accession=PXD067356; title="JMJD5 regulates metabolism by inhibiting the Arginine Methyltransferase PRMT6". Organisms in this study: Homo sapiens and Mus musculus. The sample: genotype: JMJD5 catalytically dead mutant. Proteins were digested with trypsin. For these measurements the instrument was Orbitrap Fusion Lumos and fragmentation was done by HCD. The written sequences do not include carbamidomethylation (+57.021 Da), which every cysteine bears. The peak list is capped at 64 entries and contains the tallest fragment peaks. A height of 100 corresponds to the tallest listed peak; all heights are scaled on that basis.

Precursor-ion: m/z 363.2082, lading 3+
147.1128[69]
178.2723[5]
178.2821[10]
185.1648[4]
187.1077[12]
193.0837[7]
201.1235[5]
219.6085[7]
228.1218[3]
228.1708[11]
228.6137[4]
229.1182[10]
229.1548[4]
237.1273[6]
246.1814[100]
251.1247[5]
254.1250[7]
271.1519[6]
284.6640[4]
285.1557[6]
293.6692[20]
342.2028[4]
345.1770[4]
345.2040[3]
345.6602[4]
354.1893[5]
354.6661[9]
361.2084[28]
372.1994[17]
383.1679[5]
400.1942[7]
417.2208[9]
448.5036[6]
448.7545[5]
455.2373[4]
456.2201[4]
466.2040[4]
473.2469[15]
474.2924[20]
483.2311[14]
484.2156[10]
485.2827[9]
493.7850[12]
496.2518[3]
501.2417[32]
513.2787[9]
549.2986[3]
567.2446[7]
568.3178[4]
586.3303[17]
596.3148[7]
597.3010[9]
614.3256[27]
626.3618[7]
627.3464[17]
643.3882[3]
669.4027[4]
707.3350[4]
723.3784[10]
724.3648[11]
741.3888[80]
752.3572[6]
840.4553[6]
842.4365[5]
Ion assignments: y2 = 246.18 | y1 = 147.11 | b4 = 501.24 | y3 = 361.21 | b5 = 614.33 | y4 = 474.29 | b3 = 372.20 | a5 = 586.33 | a4 = 473.25 | b4-18 = 483.23 | y8^2 = 493.79 | y2-18 = 228.17 | b4-17 = 484.22 | internal-LD = 229.12 | internal-NREL = 513.28 | b5-17 = 597.30 | internal-NRE = 400.19 | b5-18 = 596.31 | internal-NR = 271.15 | b4^2 = 251.12 | internal-LD-28 = 201.12 | b3-18 = 354.19 | b7 = 842.44 | y2-17 = 229.15 | internal-LLD = 342.20
Top hit: TNRELLDVK - high, 99%
Molecular formula: C46H82N14O16
Share of listed intensity explained: 58%
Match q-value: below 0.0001
Protein: Uveal autoantigen with coiled-coil domains and ankyrin repeats (UACA, Q9BZF9)
Protein's organism: Homo sapiens
Order not fixed by the main ion series: N2-R3